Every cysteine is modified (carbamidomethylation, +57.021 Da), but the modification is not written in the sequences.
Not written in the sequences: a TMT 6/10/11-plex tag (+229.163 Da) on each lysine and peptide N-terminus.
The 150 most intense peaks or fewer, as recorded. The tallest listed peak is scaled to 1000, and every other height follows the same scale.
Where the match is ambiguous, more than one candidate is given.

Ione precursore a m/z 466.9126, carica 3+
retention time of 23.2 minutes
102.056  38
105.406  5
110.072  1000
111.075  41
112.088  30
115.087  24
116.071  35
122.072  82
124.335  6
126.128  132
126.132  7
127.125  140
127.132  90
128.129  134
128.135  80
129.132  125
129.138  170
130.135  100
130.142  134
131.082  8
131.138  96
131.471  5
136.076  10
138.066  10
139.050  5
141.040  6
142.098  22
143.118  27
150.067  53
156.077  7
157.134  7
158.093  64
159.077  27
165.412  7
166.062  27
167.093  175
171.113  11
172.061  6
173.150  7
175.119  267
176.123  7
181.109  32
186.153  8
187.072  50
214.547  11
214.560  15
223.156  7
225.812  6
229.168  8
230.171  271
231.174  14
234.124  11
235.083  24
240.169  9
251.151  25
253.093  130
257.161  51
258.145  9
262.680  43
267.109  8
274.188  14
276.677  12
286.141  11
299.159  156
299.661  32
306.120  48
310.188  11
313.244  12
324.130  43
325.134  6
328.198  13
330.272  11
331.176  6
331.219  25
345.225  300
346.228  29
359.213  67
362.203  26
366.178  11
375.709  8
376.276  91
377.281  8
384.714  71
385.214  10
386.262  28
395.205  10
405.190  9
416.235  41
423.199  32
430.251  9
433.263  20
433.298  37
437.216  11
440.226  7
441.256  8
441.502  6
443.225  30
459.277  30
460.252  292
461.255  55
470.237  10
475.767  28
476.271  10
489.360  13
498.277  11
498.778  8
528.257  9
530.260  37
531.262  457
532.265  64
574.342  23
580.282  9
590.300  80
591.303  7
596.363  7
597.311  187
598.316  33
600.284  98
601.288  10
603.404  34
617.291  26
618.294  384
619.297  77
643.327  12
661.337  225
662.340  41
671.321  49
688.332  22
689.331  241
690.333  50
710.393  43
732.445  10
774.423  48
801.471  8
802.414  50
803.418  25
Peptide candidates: {"EGDSALHDAVR": "99%"}
Modifications: only the fixed ones; Calculated mass: 1397.7102 Da; Share of listed intensity explained: 82%; Backbone bonds with an ion: 10 of 10; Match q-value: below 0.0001; Stretches of unproven order: none
Fragment ions: Imm-E = 102.056, Imm-H = 110.072, Imm-H iso1 = 111.075, Imm-R-NH3 = 112.088, reporter ion = 126.128, reporter ion = 126.132, reporter ion = 127.125, reporter ion = 127.132, reporter ion = 128.129, reporter ion = 128.135, reporter ion = 129.132, reporter ion = 129.138, reporter ion = 130.135, reporter ion = 130.142, int SA-CO = 131.082, reporter ion = 131.138, int AV-CO = 143.118, y1-NH3 = 158.093, int SA = 159.077, int AV = 171.113, y1 = 175.119, y1 iso1 = 176.123, int DA = 187.072, int LH-CO = 223.156, tag ion = 230.171, tag ion iso1 = 231.174, int LH = 251.151, int HD = 253.093, y2-NH3 = 257.161, y2 = 274.188, int DAV = 286.141, y5++ = 299.159, y5++ iso1 = 299.661, int HDA = 324.130, int HDA iso1 = 325.134, y3-NH3 = 328.198, a1 = 331.219, y3 = 345.225, y3 iso1 = 346.228, b1 = 359.213, int LHD = 366.178, b2 = 416.235, int HDAV = 423.199, int ALHD = 437.216, y4-NH3 = 443.225, y4 = 460.252, y4 iso1 = 461.255, b7++ = 470.237, b3 = 531.262, b3 iso1 = 532.265, y5-NH3 = 580.282, a4 = 590.300, a4 iso1 = 591.303, y5 = 597.311, y5 iso1 = 598.316, b4-H2O = 600.284, b4-H2O iso1 = 601.288, b4 = 618.294, b4 iso1 = 619.297, a5 = 661.337, a5 iso1 = 662.340, b5-H2O = 671.321, b5 = 689.331, b5 iso1 = 690.333, y6 = 710.393, a6 = 774.423, b6 = 802.414, b6 iso1 = 803.418

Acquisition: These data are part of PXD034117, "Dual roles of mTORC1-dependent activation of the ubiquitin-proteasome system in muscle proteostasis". The material is from Mus musculus. Sample conditions: material: skeletal muscle. Digestion enzyme: trypsin. The instrument in this experiment was Q Exactive HF.